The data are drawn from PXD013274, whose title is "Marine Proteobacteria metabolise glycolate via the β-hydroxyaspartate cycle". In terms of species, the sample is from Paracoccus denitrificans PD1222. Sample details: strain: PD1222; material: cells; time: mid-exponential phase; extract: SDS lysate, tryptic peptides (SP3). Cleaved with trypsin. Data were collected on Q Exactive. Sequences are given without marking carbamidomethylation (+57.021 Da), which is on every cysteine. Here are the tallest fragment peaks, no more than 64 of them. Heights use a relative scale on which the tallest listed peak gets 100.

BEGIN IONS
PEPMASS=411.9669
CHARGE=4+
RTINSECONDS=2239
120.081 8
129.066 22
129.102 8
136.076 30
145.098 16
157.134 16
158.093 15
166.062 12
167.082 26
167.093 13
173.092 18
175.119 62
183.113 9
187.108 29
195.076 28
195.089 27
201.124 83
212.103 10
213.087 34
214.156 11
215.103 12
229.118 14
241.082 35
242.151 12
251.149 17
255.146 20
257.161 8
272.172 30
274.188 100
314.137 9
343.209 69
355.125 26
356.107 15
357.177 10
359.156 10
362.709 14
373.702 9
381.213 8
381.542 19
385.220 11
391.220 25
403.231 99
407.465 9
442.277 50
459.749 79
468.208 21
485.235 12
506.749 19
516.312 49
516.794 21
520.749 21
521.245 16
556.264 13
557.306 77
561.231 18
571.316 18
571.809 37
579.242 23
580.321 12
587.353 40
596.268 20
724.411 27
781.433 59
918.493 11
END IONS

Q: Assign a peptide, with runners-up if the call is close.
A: QEDLQIHGHAIEVR (prob. 0.99)

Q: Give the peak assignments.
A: y1 175.119, y2 274.188, y3 403.231, y4 516.312, y5 587.353, y6 724.411, y6++ 362.709, y7 781.433, y7++ 391.220, y8 918.493, y8++ 459.749, y10++ 580.321, y1-NH3 158.093, y2-NH3 257.161, y3-H2O 385.220, y10-H2O++ 571.316, y10-NH3++ 571.809, b2-NH3 241.082, b3-H2O 355.125, b3-NH3 356.107, b4-H2O 468.208, b5-H2O 596.268, b9-H2O++ 520.749, b9-NH3++ 521.245, b10-H2O++ 556.264, parent-H2O++++ 407.465, internal-HG-CO 167.093, internal-HG 195.089, internal-DL-CO 201.124, internal-LQ-CO 214.156, internal-DL 229.118, internal-LQ 242.151, internal-IH 251.149, internal-DLQ 357.177
Further peaks fit a co-eluting peptide: TAADYGVDVAPR, charge 3, m/z 412.21; its peaks: b2 173.092, y2 272.172, y3 343.209, b4 359.156, y4 442.277, y5 557.306, b6 579.242